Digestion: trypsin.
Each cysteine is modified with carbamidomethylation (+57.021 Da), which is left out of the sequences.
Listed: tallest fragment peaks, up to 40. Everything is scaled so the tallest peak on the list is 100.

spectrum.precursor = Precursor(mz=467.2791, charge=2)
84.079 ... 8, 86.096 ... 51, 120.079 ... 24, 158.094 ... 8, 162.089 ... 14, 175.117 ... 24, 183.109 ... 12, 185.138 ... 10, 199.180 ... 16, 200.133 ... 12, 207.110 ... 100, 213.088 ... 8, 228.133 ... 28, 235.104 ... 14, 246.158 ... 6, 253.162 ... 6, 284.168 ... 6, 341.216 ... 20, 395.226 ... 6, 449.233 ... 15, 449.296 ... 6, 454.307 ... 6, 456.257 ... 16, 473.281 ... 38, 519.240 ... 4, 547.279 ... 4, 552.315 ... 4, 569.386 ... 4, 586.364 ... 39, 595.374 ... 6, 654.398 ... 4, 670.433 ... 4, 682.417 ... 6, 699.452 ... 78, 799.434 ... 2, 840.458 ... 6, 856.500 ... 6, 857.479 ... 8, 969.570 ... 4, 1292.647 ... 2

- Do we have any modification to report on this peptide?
  No modifications to list.

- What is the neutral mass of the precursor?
  (m/z − 1.00728) × 2 = 932.544 Da.

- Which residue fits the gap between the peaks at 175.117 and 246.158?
  Here the gap is 71.041, a match for alanine (A) with its residue mass of 71.037.

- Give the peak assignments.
  y1+ 175.12; y2+ 246.16; y4+ 473.28; y5+ 586.36; y6+ 699.45; b2+ 235.10; y1-NH3+ 158.09; y4-NH3+ 456.26; y6-NH3+ 682.42; a2+ 207.11; LN internal 228.13; LLN internal 341.22; LLNL internal 454.31; immonium L/I 86.10; immonium F 120.08

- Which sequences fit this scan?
  SFLLNLAR, probability 99%

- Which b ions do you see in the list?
  b2.

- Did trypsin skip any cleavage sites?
  No missed cleavages.

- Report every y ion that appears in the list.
  y1, y2, y4, y5 and y6.